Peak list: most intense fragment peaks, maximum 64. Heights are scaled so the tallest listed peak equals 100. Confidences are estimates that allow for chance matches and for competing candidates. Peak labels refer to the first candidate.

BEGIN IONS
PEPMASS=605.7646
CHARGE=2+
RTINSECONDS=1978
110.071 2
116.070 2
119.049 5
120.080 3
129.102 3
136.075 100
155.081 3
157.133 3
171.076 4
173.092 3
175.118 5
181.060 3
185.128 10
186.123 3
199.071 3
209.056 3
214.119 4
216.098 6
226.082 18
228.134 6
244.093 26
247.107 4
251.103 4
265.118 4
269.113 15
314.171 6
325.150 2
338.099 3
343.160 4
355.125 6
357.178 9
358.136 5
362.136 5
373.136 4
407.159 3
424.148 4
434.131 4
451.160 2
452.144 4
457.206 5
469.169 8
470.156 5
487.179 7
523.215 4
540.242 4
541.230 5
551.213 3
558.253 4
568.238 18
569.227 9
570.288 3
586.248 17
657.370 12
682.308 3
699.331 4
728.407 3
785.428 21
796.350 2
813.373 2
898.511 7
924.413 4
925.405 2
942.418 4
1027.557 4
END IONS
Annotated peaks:
ion	m/z
y2	269.113
b2	244.093
b3	373.136
b4	487.179
b5	586.248
b6	699.331
b7	813.373
b8	942.418
y2-H2O	251.103
b2-H2O	226.082
b3-H2O	355.125
b4-H2O	469.169
b4-NH3	470.156
b5-H2O	568.238
b5-NH3	569.227
b6-NH3	682.308
b7-NH3	796.350
b8-H2O	924.413
a2	216.098
a5	558.253
int NV-CO	186.123
int NV	214.119
int IN	228.134
int ENV-H2O	325.150
int ENV	343.160
int INE	357.178
int NEN	358.136
int NEY	407.159
int NENV	457.206
immonium Y	136.075
Shortlist:
1. ENENVINEYS [0.99]
Molecular formula: C50H75N13O22
Calculated mass: 1209.5150 Da
Error: -0.3 ppm
Protein: Fibrinogen beta chain (Fgb, Q8K0E8)
Organism: Mus musculus
Neutral mass: 1209.515 Da
Termini: one end was not made by the enzyme

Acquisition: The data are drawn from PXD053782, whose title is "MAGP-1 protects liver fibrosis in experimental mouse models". The sample was prepared from Mus musculus. Sample conditions: material: liver extracellular matrix scaffold; genotype: wild type (Mfap2+/+ littermate); treatment: carbon tetrachloride (CCl4) injection; time: 8 weeks of CCl4; extract: decellularized insoluble matrix, in-solution digest. Enzyme used for proteolysis: trypsin. Instrument used: LTQ Orbitrap Elite. Fragmentation used: HCD.